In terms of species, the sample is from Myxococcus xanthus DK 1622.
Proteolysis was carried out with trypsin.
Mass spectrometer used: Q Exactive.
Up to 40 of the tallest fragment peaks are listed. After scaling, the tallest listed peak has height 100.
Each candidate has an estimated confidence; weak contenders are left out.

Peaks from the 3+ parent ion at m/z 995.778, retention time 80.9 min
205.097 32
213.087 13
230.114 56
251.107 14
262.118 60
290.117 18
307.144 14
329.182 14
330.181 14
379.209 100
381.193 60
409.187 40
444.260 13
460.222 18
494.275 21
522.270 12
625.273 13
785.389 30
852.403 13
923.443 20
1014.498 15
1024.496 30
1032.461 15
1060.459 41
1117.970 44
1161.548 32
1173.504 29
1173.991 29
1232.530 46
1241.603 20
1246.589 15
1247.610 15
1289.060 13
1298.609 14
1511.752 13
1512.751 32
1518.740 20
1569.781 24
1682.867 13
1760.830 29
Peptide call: GFGFITQDGGGEDVFC(+57.02)HHTAINMDGFR - moderate; alternatively GFGFLTQDGGGEDVFC(+57.02)HHTAINMDGFR - very weak
The sequence fits with Ile and with Leu.
Observed mass: 2984.312 Da
Ions assigned for the first candidate:
205.097: b2
230.114: internal TQ
262.118: b3
379.209: y3
381.193: a4
409.187: b4
494.275: a5
522.270: b5
625.273: y5
852.403: y7
1024.496: y9
1060.459: y19²⁺
1117.970: y20²⁺
1161.548: y10
1232.530: y22²⁺
1289.060: y23²⁺
1298.609: y11